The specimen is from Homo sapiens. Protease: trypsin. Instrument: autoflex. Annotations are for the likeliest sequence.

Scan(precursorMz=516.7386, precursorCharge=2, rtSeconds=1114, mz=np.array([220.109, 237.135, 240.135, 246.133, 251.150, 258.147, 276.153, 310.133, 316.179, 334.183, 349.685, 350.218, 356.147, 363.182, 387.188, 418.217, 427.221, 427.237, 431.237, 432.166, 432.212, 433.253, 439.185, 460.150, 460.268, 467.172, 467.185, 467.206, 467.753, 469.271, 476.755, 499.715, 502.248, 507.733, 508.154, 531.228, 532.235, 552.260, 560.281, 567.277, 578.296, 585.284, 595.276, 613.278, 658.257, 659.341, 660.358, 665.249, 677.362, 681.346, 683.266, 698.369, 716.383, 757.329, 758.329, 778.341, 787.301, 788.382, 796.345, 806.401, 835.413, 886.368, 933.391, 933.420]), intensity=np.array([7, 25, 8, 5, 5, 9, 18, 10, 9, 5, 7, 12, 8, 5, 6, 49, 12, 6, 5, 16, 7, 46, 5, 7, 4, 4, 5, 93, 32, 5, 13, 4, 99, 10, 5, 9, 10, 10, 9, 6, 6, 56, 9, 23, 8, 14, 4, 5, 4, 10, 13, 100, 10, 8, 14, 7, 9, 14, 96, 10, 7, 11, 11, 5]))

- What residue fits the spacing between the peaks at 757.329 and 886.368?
  The match is glutamate (E): gap 129.039, residue mass 129.043.

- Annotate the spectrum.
  237.135,b2
251.150,HL internal
258.147,y2-H2O
276.153,y2
349.685,y6-H3PO4²⁺
350.218,b3
356.147,PEE internal
387.188,y3-H2O
418.217,y7-H3PO4²⁺
432.166,HLT(+79.97) internal
433.253,b4-H3PO4
467.206,y7²⁺
467.753,prec-H3PO4²⁺
502.248,y4
507.733,prec-H2O²⁺
531.228,b4
585.284,y5-H3PO4
659.341,b6-H3PO4
665.249,y5-H2O
683.266,y5
698.369,y6-H3PO4
757.329,b6
778.341,y6-H2O
788.382,b7-H3PO4
796.345,y6
886.368,b7
933.420,y7

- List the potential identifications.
  VHLT(+79.97)PEEK [confident, 99%]